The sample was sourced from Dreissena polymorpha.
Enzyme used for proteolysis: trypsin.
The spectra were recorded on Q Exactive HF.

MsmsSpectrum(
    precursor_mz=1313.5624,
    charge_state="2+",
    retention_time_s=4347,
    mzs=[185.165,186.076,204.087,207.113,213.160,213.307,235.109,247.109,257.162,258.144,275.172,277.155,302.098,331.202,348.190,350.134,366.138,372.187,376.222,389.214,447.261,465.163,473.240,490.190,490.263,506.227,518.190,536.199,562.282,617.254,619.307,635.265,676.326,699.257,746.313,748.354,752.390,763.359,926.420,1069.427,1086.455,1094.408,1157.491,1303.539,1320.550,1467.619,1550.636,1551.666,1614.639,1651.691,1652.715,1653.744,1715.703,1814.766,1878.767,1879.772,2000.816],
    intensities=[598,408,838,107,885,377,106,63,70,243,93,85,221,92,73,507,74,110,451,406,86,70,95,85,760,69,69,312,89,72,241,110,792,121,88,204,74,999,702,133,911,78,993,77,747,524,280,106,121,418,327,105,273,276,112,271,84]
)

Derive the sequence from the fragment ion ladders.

For precursor m/z 1313.5624 and charge 2+: neutral mass 2625.110 Da.

y ions, from the C-terminus, starting at water plus a proton (19.018):
y2 275.172: +256.154 = a gap consistent with K + Q
y3 389.214: +114.042 = N
y4 490.263: +101.049 = T
y ion 676.326: +186.063 = a gap consistent with W, or A + D, or E + G
y ion 763.359: +87.033 = S
y ion 926.420: +163.061 = Y
y ion 1086.455: +160.035 = C(+57.02)
y ion 1157.491: +71.036 = A
y ion 1320.550: +163.059 = Y
y ion 1467.619: +147.069 = F
y ion 1614.639: +147.020 = M(+15.99)
y ion 1715.703: +101.064 = T
y ion 1878.767: +163.064 = Y
The last y ion falls 747.35 short of MH+, which corresponds to a stretch of undetermined residues

Beginning at a proton (1.007), read the b ions from the N-terminus:
b2 213.160: +212.153 = a gap consistent with L/I + V
b3 376.222: +163.062 = Y
b4 447.261: +71.039 = A
b5 562.282: +115.021 = D
b6 619.307: +57.025 = G
b7 748.354: +129.047 = E

So far the sequence reads (212.153 Da)YADGEYTM[Oxidation]FYAC[Carbamidomethyl]YS(186.063 Da)TN(256.154 Da), with masses in place of the unread parts.

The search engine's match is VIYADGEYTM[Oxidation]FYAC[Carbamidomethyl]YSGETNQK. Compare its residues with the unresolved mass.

The gap of 212.153 is VI, calculated 212.152.
The gap of 186.063 is GE, calculated 186.064.
The gap of 256.154 is QK, calculated 256.154.
Total: 2625.104 Da calculated, 2625.110 Da from the precursor.

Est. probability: 0.99
Peaks accounted for: 275.17 -> y2; 389.21 -> y3; 490.26 -> y4; 676.33 -> y6; 763.36 -> y7; 926.42 -> y8; 1086.46 -> y9; 1157.49 -> y10; 1320.55 -> y11; 1467.62 -> y12; 1614.64 -> y13; 1715.70 -> y14; 1878.77 -> y15; 213.16 -> b2; 376.22 -> b3; 447.26 -> b4; 562.28 -> b5; 619.31 -> b6; 748.35 -> b7; 257.16 -> y2-H2O; 258.14 -> y2-NH3; 372.19 -> y3-NH3; 473.24 -> y4-NH3; 1069.43 -> y9-NH3; 1303.54 -> y11-NH3; 1814.77 -> y15-CH4SO; 185.17 -> a2; 207.11 -> internal YA-CO; 235.11 -> internal YA; 277.16 -> internal IY; 302.10 -> internal DGE; 348.19 -> internal IYA; 350.13 -> internal YAD; 465.16 -> internal DGEY